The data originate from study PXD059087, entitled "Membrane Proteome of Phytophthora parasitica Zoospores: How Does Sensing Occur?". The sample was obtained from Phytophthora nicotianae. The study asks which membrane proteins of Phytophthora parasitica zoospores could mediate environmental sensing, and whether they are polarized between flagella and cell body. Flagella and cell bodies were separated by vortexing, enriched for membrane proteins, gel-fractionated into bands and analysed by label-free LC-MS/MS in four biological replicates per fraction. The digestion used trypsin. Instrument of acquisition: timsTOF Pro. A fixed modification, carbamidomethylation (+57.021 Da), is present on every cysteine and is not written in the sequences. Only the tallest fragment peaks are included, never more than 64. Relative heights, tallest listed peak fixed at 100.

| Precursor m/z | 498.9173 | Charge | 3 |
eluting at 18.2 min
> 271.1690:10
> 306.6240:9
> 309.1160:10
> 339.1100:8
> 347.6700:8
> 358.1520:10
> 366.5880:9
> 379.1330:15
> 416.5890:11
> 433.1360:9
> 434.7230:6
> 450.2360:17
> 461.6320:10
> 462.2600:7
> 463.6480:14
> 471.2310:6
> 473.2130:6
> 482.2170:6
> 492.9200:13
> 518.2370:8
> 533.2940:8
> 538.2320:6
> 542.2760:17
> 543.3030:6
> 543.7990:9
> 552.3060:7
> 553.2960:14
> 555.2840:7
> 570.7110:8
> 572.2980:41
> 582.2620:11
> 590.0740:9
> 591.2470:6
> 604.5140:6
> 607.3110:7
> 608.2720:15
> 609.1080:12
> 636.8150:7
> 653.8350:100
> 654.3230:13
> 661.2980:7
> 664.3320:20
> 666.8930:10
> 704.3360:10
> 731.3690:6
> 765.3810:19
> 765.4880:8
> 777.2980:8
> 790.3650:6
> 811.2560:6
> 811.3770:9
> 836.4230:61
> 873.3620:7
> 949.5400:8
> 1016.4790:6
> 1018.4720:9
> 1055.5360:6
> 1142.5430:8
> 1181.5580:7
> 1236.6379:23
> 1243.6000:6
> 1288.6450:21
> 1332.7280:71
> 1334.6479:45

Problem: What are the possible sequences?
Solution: STYGHIATMAESVK [0.99]

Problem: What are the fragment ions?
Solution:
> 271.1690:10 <none>
> 306.6240:9 <none>
> 309.1160:10 <none>
> 339.1100:8 <none>
> 347.6700:8 <none>
> 358.1520:10 <internal YGH>
> 366.5880:9 <none>
> 379.1330:15 <none>
> 416.5890:11 <none>
> 433.1360:9 <none>
> 434.7230:6 <none>
> 450.2360:17 <none>
> 461.6320:10 <none>
> 462.2600:7 <y4+>
> 463.6480:14 <none>
> 471.2310:6 <none>
> 473.2130:6 <none>
> 482.2170:6 <none>
> 492.9200:13 <parent-H2O+++>
> 518.2370:8 <none>
> 533.2940:8 <y5+>
> 538.2320:6 <none>
> 542.2760:17 <none>
> 543.3030:6 <none>
> 543.7990:9 <none>
> 552.3060:7 <none>
> 553.2960:14 <none>
> 555.2840:7 <none>
> 570.7110:8 <none>
> 572.2980:41 <y11++>
> 582.2620:11 <none>
> 590.0740:9 <none>
> 591.2470:6 <none>
> 604.5140:6 <none>
> 607.3110:7 <none>
> 608.2720:15 <none>
> 609.1080:12 <none>
> 636.8150:7 <none>
> 653.8350:100 <y12++>
> 654.3230:13 <none>
> 661.2980:7 <none>
> 664.3320:20 <y6+>
> 666.8930:10 <none>
> 704.3360:10 <none>
> 731.3690:6 <none>
> 765.3810:19 <y7+>
> 765.4880:8 <none>
> 777.2980:8 <none>
> 790.3650:6 <none>
> 811.2560:6 <none>
> 811.3770:9 <none>
> 836.4230:61 <y8+>
> 873.3620:7 <none>
> 949.5400:8 <none>
> 1016.4790:6 <none>
> 1018.4720:9 <none>
> 1055.5360:6 <none>
> 1142.5430:8 <none>
> 1181.5580:7 <none>
> 1236.6379:23 <none>
> 1243.6000:6 <none>
> 1288.6450:21 <y12-H2O+>
> 1332.7280:71 <none>
> 1334.6479:45 <none>

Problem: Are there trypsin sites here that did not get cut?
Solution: Missed sites: 0.